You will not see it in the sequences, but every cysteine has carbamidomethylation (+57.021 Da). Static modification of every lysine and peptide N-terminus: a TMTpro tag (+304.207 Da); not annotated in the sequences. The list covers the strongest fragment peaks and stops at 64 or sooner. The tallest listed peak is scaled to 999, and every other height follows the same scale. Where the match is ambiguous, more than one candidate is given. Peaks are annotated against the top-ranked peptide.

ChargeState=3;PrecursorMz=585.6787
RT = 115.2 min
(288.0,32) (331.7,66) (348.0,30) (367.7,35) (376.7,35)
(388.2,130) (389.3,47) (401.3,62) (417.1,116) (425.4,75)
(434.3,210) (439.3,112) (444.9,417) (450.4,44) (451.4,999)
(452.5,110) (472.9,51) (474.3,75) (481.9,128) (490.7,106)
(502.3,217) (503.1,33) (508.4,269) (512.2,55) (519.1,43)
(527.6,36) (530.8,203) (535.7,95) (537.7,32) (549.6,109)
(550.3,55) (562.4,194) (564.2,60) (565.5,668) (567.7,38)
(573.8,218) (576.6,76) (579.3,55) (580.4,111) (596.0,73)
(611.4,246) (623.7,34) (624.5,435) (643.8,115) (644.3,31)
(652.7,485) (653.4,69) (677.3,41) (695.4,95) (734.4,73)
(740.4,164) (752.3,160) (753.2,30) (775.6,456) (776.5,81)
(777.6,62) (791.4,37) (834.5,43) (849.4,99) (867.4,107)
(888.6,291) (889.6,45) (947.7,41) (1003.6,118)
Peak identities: {"y(1)+ +K": 451.4, "y(2)+ +E": 580.4, "y(3)+ +D": 695.4, "y(4)++ +G": 376.7, "y(5)+ +D": 867.4, "y(6)++ +L": 490.7, "y(8)++ +PL": 596.0, "b(2)+ +FI": 565.5, "b(4)+ +PL": 775.6, "b(5)+ +L": 888.6, "b(5)++": 444.9, "b(6)+ +D": 1003.6, "b(6)++": 502.3, "b(7)++ +G": 530.8, "y(2)-H2O+": 562.4, "y(4)-H2O+": 734.4, "y(6)-H2O++": 481.9, "y(5)++ or y(1)-NH3+": 434.3, "y(9)++ or b(9)++": 652.7, "y(1)+ 13C": 452.5, "b(4)+ 13C": 776.5, "b(5)+ 13C": 889.6}
Candidates, best first: {"FIPLLDGDEK": "99%"}
Mods: only the fixed ones | Molecular formula: C69[13C]14H133N13[15N]4O23 | Bonds covered: 7 of 9 | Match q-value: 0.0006 | Source protein: Microtubule-associated protein 4 (Map4, P27546) | Residues: 47-56 | Organism: Mus musculus | Measured neutral mass: 1754.014 Da | Termini: one end was not made by the enzyme

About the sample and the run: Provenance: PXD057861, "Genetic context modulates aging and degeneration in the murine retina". Species of origin: Mus musculus. Sample conditions: material: retina; mixed conditions: nine mouse strains at 4, 12 and 18 months, both sexes, plus pooled carrier channel. Proteins were cut into peptides with trypsin. The fragmentation method was CID, and the measurements were made on Orbitrap Eclipse. Low-resolution MS/MS; allow 0.5 m/z on fragment masses.